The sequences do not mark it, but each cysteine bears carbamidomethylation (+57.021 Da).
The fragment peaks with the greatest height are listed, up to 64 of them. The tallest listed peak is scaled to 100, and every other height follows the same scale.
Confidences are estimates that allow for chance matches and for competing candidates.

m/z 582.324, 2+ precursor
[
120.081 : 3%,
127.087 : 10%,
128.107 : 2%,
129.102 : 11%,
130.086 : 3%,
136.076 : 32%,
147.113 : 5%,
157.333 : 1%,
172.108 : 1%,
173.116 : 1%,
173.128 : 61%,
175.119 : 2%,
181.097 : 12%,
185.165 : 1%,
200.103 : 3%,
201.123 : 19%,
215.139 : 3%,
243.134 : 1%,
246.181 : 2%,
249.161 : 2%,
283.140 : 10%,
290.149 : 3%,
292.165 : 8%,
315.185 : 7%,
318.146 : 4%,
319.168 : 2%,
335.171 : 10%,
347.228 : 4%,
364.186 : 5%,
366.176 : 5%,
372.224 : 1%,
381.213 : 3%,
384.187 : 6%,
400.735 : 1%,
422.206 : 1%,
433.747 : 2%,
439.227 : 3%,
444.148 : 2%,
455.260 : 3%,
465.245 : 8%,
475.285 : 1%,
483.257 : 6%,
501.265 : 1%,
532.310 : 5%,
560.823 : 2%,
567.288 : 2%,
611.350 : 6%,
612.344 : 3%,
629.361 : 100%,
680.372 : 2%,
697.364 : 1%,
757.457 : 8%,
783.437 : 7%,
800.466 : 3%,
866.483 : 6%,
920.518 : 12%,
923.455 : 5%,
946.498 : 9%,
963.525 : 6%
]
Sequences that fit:
1) SIYK(carb)PGQTVK	90%
Mods: carbamylation on K4
Monoisotopic mass: 1162.6346 Da
Explained intensity: 72%
Bond coverage: 8 of 9
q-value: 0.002
Protein: Alpha-2-macroglobulin (A2M, P01023)
Location: 136-145
Taxon: Homo sapiens
Precursor neutral mass: 1162.633 Da
Stretches of unproven order: S1-I2
Ion assignments: 129.102 (y1-H2O), 130.086 (y1-NH3), 136.076 (immonium Y), 147.113 (y1), 173.128 (a2), 201.123 (b2), 246.181 (y2), 283.140 (internal PGQ), 315.185 (y6++), 335.171 (internal YK(carb)), 347.228 (y3), 364.186 (b3), 384.187 (internal PGQT), 400.735 (y7++), 475.285 (y4), 483.257 (internal PGQTV), 532.310 (y5), 611.350 (y6-H2O), 629.361 (y6), 783.437 (y7-NH3), 800.466 (y7), 946.498 (y8-NH3), 963.525 (y8)

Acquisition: The sample derives from Homo sapiens. Experimental condition: material: cord blood serum; clinical group: HLA-conferred type 1 diabetes risk; time: birth. Cleavage enzyme: trypsin. Instrument = Q Exactive HF; fragmentation = HCD.